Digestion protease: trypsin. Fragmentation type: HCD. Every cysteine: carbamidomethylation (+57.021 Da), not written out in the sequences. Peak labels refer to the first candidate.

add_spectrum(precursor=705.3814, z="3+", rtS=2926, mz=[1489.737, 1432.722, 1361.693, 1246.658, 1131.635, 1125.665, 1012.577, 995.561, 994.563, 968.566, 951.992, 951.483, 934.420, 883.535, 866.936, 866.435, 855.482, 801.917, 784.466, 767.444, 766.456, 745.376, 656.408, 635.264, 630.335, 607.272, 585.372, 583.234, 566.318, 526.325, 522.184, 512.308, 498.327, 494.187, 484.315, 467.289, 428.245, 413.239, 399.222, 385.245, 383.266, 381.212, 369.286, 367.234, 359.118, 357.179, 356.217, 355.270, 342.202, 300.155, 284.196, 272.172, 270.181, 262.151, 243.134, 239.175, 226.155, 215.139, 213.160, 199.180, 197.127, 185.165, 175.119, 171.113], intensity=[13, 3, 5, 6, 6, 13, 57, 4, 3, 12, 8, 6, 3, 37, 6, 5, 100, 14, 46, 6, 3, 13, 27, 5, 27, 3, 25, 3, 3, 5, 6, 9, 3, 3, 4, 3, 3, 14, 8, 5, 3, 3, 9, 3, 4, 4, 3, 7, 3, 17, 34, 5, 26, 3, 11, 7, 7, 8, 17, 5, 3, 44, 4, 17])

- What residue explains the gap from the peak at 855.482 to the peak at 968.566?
  A gap of 113.084 fits leucine or isoleucine (L/I), residue mass 113.084.

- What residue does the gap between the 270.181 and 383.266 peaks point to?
  The match is leucine or isoleucine (L/I): gap 113.085, residue mass 113.084.

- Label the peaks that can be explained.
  [(175.119, "y1"), (272.172, "y2"), (630.335, "y5"), (855.482, "y7"), (428.245, "y7^2"), (968.566, "y8"), (1131.635, "y9"), (566.318, "y9^2"), (1246.658, "y10"), (1361.693, "y11"), (1432.722, "y12"), (1489.737, "y13"), (745.376, "y13^2"), (801.917, "y14^2"), (866.435, "y15^2"), (951.483, "y17^2"), (213.160, "b2"), (270.181, "b3"), (383.266, "b4"), (512.308, "b5"), (185.165, "a2"), (355.270, "a4"), (484.315, "a5"), (215.139, "int(LE-CO)"), (226.155, "int(PK)"), (243.134, "int(LE)"), (300.155, "int(GLE)"), (356.217, "int(LEI)"), (357.179, "int(IGAD)"), (359.118, "int(GADD)"), (399.222, "int(VGLE)"), (413.239, "int(GLEI)"), (866.936, "y15^2 13C"), (951.992, "y17^2 13C")]

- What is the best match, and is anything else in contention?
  {"IVGLEIGADDYIPKPFNPR": 0.99}
Probably co-isolated: LGLIEVQAPILSR [z=2] - b2 171.113, y2 262.151, b3 284.196, b5 526.325, y5 585.372, y6 656.408, y7 784.466, y8 883.535, y9 1012.577, y10 1125.665